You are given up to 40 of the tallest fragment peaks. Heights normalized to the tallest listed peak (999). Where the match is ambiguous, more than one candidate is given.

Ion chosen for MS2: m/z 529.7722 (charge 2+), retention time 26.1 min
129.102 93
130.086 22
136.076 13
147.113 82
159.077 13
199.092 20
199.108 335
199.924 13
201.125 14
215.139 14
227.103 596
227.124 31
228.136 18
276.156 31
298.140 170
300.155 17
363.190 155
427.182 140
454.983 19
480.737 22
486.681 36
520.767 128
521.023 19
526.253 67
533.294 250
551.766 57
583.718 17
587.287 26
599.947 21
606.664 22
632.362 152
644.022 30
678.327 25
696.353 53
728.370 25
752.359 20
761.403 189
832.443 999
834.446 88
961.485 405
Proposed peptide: PEAEVGISQ[Deamidated]K (very strong)
Mods: deamidation on Q9; Matched intensity: 88%; Bonds covered: 8 of 9; From protein: Ankyrin repeat and MYND domain-containing protein 2 (ANKMY2, Q8IV38); Measured neutral mass: 1057.530 Da
Peak identities: 129.102 is y1-H2O | 130.086 is y1-NH3 | 147.113 is y1 | 199.108 is a2 | 201.125 is internal-IS | 227.103 is b2 | 276.156 is y2 | 298.140 is b3 | 300.155 is internal-AEV | 363.190 is y3 | 427.182 is b4 | 520.767 is precursor-H2O^2 | 526.253 is b5 | 533.294 is y5 | 632.362 is y6 | 696.353 is b7 | 761.403 is y7 | 832.443 is y8 | 961.485 is y9

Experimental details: This one is from Homo sapiens. The fragmentation method was HCD.